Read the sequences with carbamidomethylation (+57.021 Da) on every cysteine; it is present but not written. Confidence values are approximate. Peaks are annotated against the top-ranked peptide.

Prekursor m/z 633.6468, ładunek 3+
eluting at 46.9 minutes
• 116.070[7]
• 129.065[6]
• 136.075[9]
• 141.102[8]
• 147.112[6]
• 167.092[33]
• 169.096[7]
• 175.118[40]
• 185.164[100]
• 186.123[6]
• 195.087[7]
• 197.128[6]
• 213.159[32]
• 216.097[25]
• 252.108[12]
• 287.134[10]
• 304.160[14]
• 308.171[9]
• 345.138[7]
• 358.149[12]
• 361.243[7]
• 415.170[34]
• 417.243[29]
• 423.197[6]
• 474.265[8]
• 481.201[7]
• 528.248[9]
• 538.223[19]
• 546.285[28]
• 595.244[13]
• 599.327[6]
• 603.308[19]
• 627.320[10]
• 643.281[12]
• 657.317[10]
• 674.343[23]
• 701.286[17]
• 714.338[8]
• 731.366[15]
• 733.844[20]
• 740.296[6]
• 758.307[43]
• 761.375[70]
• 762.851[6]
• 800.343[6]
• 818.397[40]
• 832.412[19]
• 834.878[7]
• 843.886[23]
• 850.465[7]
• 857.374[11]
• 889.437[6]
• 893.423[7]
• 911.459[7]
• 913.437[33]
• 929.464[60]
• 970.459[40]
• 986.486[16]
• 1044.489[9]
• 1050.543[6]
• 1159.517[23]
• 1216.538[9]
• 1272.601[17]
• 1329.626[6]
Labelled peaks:
| m/z | ion |
|---|---|
| 474.27 | y4 |
| 603.31 | y5 +E |
| 731.37 | y6 +Q |
| 818.40 | y7 +S |
| 889.44 | y8 +A |
| 986.49 | y9 +P |
| 1216.54 | y11 +DD |
| 1329.63 | y12 +L |
| 733.84 | y13²⁺ +H |
| 843.89 | y15²⁺ +YG |
| 893.42 | y16²⁺ +V |
| 213.16 | b2 +IV |
| 913.44 | b8 |
| 714.34 | y6-NH3 |
| 834.88 | y15-H2O²⁺ |
| 185.16 | a2 |
| 287.13 | internal ASQ |
| 308.17 | internal GHL |
| 345.14 | internal SQE |
| 358.15 | internal YGH |
| 423.20 | internal GHLD |
| 481.20 | internal HLDD |
| 136.08 | Y immonium |
First choice: IVYGHLDDPASQEIERG 99%
PTMs: none
Calculated mass: 1897.9170 Da
Error: +0.8 ppm
Share of listed intensity explained: 36%
Protein: Aconitate hydratase, mitochondrial (ACO2, Q99798)
Residues whose order the peaks leave open: Y3-G4, I14-G17

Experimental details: Derived from Homo sapiens. Experimental condition: clinical group: histologically normal; time: adult; material: heart; extract: SDS-PAGE gel protein fractionation; method: gel fractionation, LTQ Orbitrap Elite; fraction: 09. MS2 fragmentation method: HCD.